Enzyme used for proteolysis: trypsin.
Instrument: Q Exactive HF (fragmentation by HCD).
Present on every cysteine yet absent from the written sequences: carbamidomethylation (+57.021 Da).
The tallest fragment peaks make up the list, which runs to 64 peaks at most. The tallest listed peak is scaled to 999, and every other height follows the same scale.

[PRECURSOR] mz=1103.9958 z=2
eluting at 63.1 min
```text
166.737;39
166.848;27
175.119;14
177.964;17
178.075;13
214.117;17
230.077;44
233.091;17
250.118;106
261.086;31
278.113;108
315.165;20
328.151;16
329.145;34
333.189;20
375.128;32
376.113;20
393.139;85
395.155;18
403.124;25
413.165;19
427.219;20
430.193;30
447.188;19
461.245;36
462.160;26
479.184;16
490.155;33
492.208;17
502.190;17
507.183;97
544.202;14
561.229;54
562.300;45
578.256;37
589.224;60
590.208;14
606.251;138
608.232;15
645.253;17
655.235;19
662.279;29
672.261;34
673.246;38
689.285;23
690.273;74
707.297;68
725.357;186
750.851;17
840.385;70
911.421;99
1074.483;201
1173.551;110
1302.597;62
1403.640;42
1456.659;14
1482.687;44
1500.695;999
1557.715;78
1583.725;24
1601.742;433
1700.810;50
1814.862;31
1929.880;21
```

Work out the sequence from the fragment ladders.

Taking the precursor at m/z 1103.9958 with its charge of 2+, we get a neutral mass of 2205.977 Da.

y series from the C-terminal end, starting value H2O + H+ (19.018):
y1 175.119: +156.101 = R
y3 333.189: +158.070 = a gap (could be A + S, or G + T, in either order)
y 461.245: +128.056 = a gap (could be Q, or A + G, in either order)
y 725.357: +264.112 = a gap (could be T + Y, in either order)
y 840.385: +115.028 = D
y 911.421: +71.036 = A
y 1074.483: +163.062 = Y
y 1173.551: +99.068 = V
y 1302.597: +129.046 = E
y 1403.640: +101.043 = T
y 1500.695: +97.055 = P
y 1601.742: +101.047 = T
y 1700.810: +99.068 = V
y 1814.862: +114.052 = N
y 1929.880: +115.018 = D
Between the last y ion and the whole peptide (MH+): 277.10 = a gap (could be N + Y, in either order)

b fragments, read from the N-terminus, starting with one proton (1.007):
b2 278.113: +277.106 = a gap (could be N + Y, in either order)
b3 393.139: +115.026 = D
b4 507.183: +114.044 = N
b5 606.251: +99.068 = V
b6 707.297: +101.046 = T

That gives [277.106]DNVTPTEVYAD[264.112][128.056][158.070]R; these steps do not settle the rest.

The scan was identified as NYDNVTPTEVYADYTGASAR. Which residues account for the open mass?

277.106: NY, 277.106 by calculation
264.112: YT, 264.111 by calculation
128.056: GA, 128.059 by calculation
158.070: SA, 158.069 by calculation
Total: 2205.981 Da calculated, 2205.977 Da from the precursor.

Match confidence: 99%
Ion assignments:
y14: 1500.695
y15: 1601.742
y10: 1074.483
y7: 725.357
b5: 606.251
y11: 1173.551
b2: 278.113
a2: 250.118
y9: 911.421
b4: 507.183
b3: 393.139
b6-NH3: 690.273
y8: 840.385
b6: 707.297
y12: 1302.597
b5-NH3: 589.224
y16: 1700.810
y14-H2O: 1482.687
internal DN: 230.077
y13: 1403.640
a5: 578.256
y5: 461.245
internal DNV: 329.145
b4-NH3: 490.155
b3-H2O: 375.128
y17: 1814.862
b2-NH3: 261.086
internal DNVT: 430.193
y15-H2O: 1583.725
b6-H2O: 689.285
y18: 1929.880
y3: 333.189
b3-NH3: 376.113
internal NVT: 315.165
internal PTEV: 427.219
y14++: 750.851
internal YDNV: 492.208
internal NV: 214.117
internal PTE: 328.151
y1: 175.119